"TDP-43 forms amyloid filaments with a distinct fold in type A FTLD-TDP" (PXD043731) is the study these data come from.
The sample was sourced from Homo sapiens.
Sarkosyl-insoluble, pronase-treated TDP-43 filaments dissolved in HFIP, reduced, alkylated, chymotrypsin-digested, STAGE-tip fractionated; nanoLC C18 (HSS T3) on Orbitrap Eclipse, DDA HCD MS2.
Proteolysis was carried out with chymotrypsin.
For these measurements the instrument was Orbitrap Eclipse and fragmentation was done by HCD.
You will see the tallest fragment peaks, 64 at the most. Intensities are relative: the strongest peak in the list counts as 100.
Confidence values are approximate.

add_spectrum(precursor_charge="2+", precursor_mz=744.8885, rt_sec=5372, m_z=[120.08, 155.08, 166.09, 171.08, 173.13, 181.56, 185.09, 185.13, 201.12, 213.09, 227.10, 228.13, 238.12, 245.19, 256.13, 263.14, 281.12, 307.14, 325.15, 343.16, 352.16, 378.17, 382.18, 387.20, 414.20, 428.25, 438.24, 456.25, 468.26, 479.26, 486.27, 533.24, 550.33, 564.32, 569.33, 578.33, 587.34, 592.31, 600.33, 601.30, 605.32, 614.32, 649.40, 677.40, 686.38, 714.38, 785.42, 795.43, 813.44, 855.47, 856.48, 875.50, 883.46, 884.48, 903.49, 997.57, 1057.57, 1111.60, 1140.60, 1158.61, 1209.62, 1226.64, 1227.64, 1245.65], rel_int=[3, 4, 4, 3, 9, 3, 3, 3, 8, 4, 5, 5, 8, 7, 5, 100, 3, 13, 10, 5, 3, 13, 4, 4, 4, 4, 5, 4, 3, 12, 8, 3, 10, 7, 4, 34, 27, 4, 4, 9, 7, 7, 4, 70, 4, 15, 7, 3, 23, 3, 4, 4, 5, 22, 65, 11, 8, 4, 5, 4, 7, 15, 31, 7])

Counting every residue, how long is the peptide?
Length: 14 residues.

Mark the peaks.
y1+ +F = 166.09, y2+ +P = 263.14, y3+ +D = 378.17, b4+ = 387.20, b5+ +V = 486.27, b6+ +D = 601.30, b7+ +I = 714.38, b8+ +V = 813.44, b9+ +A = 884.48, b10+ +I = 997.57, b11+ +N = 1111.60, b12+ +D = 1226.64, b5-H2O+ = 468.26, b8-H2O+ = 795.43, b12-NH3+ = 1209.62, a7+ = 686.38, internal IND = 343.16, internal AIND = 414.20, immonium F = 120.08

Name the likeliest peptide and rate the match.
NSGKVDIVAINDPF - very strong, 99%

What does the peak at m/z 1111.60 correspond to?
Ion: b11+. m/z: 1111.60. Corresponds to the first 11 residues (NSGKVDIVAIN), charge 1+.

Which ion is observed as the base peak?
Assignment for m/z 263.14: y2+, i.e. the last 2 residues (PF), charge 1+.